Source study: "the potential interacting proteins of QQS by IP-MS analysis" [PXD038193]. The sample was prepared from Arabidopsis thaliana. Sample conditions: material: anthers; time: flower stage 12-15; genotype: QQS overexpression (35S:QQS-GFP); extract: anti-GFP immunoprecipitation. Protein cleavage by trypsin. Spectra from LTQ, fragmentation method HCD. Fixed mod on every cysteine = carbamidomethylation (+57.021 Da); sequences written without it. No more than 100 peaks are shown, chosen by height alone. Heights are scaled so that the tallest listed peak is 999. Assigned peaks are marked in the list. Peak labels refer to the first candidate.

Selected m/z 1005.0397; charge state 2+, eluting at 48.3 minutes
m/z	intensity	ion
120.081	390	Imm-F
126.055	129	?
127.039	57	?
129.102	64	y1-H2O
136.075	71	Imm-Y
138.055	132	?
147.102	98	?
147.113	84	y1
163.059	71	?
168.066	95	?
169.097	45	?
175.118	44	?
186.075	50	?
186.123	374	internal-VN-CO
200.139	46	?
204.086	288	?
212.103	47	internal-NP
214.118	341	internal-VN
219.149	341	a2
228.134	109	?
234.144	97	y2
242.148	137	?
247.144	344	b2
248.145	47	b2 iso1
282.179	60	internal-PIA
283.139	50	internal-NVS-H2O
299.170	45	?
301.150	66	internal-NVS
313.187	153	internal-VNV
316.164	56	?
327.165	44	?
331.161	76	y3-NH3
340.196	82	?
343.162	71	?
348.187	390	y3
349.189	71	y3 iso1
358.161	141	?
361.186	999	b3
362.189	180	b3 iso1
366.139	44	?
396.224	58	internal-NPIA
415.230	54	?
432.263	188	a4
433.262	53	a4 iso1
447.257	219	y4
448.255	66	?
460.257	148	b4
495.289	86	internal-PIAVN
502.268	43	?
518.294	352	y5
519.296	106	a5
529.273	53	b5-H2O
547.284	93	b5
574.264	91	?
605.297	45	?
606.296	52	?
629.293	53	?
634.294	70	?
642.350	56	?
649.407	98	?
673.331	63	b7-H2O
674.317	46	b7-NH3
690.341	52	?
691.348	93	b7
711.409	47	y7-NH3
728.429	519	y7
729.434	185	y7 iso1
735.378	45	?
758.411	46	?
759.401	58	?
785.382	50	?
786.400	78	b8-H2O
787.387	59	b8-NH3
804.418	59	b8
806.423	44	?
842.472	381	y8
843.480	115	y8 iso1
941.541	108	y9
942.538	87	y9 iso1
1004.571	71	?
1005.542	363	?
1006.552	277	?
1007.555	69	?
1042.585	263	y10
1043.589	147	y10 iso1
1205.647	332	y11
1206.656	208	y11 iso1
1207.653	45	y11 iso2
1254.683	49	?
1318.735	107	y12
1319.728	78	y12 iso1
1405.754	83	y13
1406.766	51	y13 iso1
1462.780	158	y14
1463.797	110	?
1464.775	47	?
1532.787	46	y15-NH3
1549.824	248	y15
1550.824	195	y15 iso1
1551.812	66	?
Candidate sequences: {"FVNVSGSLYTVNPIAVNSK": "firm, 99%"}
Formula: C91H145N23O28
Mass error: +0.9 ppm
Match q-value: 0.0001
Residues whose order the peaks leave open: F1-V2, P13-I14